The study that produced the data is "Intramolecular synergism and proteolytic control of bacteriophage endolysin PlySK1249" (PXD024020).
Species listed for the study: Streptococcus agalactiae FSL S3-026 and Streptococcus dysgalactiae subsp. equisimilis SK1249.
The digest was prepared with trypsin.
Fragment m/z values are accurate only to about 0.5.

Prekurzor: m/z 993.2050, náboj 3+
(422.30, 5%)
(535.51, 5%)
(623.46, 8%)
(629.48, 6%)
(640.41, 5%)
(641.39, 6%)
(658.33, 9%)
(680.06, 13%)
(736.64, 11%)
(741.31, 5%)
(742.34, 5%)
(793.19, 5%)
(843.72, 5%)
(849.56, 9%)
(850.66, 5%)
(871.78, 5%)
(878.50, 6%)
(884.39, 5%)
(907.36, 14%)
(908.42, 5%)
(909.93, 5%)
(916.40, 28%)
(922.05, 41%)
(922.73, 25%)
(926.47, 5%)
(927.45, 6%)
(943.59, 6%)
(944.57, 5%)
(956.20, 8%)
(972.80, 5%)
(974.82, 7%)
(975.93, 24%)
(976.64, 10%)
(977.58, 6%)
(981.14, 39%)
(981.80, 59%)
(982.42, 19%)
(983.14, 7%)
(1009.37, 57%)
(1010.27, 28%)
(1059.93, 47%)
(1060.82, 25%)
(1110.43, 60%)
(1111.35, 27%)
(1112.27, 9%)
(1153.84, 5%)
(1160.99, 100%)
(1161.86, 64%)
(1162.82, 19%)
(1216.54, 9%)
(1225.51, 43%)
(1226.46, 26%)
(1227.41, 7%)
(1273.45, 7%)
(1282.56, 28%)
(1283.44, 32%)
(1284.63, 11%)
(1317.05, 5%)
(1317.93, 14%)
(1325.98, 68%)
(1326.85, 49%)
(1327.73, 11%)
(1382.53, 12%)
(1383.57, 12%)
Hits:
1) LTISNETTTGFDILITNIKDDNGIAAVK (prob. 0.90)
Elemental formula: C130H217N33O46
Precursor mass error: +9.3 ppm
Intensity explained: 46%
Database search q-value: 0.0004
Stretches of unproven order: L1-T2, G10-F11, N17-D21, N22-K28
Interpreted peaks: {"629.48": "y12(2+)", "680.06": "y13(2+)", "736.64": "y14(2+)", "793.19": "y15(2+)", "849.56": "y16(2+)", "907.36": "y17(2+)", "1009.37": "y19(2+)", "1059.93": "y20(2+)", "1110.43": "y21(2+)", "1160.99": "y22(2+)", "1225.51": "y23(2+)", "1282.56": "y24(2+)", "1325.98": "y25(2+)", "1382.53": "y26(2+)", "922.05": "y26(3+)", "658.33": "b6", "1153.84": "b21(2+)", "640.41": "b6-18", "641.39": "b6-17", "741.31": "b7-18", "742.34": "b7-17", "943.59": "b9-18"}